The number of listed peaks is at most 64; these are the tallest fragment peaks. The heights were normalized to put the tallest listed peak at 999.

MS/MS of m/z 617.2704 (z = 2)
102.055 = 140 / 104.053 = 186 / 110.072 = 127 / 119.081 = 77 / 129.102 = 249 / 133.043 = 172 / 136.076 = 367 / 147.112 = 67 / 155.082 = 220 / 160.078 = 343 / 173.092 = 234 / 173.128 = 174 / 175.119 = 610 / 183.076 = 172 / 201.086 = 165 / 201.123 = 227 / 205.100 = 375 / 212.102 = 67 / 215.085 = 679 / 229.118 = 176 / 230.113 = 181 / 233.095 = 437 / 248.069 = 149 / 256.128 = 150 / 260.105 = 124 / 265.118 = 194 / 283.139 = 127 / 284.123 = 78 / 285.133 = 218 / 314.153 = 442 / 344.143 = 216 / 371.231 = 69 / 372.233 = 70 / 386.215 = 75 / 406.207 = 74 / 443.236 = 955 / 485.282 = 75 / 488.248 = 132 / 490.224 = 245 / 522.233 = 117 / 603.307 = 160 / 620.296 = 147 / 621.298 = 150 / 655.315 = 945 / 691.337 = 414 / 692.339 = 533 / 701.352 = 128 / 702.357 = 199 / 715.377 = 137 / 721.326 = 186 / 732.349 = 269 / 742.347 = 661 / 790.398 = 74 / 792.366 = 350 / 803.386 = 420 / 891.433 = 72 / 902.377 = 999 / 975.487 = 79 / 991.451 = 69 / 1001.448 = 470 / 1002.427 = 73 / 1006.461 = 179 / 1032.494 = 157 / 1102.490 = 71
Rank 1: MTVC(cam)SPDGPGGR
Confidence: 99%
Competing matches: none close
Modified residues: carbamidomethylation on C4; Elemental formula: C48H80N16O18S2; Precursor error: -1.3 ppm; Matched intensity: 51%; Bond coverage: 8 of 11; Protein: Tumor-associated calcium signal transducer 2 (TACSTD2, P09758); Residues: 41-52; Taxon: Homo sapiens; Precursor neutral mass: 1232.526 Da
Peak annotations: [(175.12, "y1"), (386.22, "y4"), (443.24, "y5"), (655.32, "y7"), (742.35, "y8"), (902.38, "y9"), (1001.45, "y10"), (1102.49, "y11"), (233.10, "b2"), (215.09, "b2-H2O"), (314.15, "b3-H2O"), (205.10, "a2"), (155.08, "internal GP"), (173.13, "internal TV-CO"), (201.12, "internal TV"), (212.10, "internal GPG"), (248.07, "internal C(cam)S"), (260.11, "internal VC(cam)"), (104.05, "imm M"), (133.04, "imm C(cam)")]

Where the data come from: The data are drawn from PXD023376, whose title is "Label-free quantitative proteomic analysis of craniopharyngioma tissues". The biological source of the sample is Homo sapiens. Sample conditions: material: tumor tissue; clinical group: adamantinomatous craniopharyngioma. The digestion used trypsin. The measurements used Q Exactive Plus as the mass spectrometer and HCD for fragmentation.